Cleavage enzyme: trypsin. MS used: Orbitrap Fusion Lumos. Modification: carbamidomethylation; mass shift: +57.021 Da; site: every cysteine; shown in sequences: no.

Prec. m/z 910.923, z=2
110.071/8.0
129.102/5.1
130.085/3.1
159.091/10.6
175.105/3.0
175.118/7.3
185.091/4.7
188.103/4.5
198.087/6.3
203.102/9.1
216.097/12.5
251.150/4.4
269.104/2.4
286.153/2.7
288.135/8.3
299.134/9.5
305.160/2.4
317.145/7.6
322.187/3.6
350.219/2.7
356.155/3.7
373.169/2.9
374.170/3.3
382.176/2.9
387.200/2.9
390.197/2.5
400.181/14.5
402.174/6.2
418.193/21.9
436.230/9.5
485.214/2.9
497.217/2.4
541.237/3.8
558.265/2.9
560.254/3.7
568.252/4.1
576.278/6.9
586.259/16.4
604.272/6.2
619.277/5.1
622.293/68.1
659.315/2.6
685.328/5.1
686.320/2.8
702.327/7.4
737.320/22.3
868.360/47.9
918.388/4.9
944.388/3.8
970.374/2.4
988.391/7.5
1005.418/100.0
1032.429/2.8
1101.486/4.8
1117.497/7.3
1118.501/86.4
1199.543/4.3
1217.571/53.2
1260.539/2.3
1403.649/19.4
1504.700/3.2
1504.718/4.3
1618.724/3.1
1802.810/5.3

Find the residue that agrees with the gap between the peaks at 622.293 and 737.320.
Gap: 115.027 | Match: aspartate (D) | Residue mass: 115.027

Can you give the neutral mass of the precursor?
It comes to 1819.831 Da, via (m/z − 1.00728) × 2.

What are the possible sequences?
TTNTWVLHMDGENFR (confident, 99%)

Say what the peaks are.
1005.42	y(8)
1118.50	y(9)
622.29	y(5)
1217.57	y(10)
868.36	y(7)
737.32	y(6)
418.19	b(4)
1403.65	y(11)
586.26	b(5)-H2O
400.18	b(4)-H2O
216.10	internal TN
159.09	imm. W
299.13	b(3)-H2O
436.23	y(3)
203.10	b(2)
288.14	internal TW
110.07	imm. H
317.15	b(3)
988.39	y(8)-NH3
702.33	y(11) 2+
175.12	y(1)
576.28	a(5)
198.09	internal TN-H2O
604.27	b(5)
402.17	internal NTW
685.33	b(6)-H2O
1101.49	y(9)-NH3
185.09	b(2)-H2O
188.10	internal TN-CO
251.15	internal LH
1199.54	b(10)
322.19	y(2)
1504.70	y(12)
175.11	a(2)
387.20	internal TWV
686.32	b(6)-NH3
286.15	internal WV
350.22	internal VLH
390.20	a(4)
305.16	y(2)-NH3
497.22	internal LHMD
269.10	internal HM

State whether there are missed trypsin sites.
No.

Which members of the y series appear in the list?
y1, y2, y3, y5, y6, y7, y8, y9, y10, y11 and y12.

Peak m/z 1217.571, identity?
The signal at m/z 1217.571 is annotated y(10): the last 10 residues (VLHMDGENFR), charge 1+.

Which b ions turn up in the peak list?
b2, b3, b4, b5 and b10.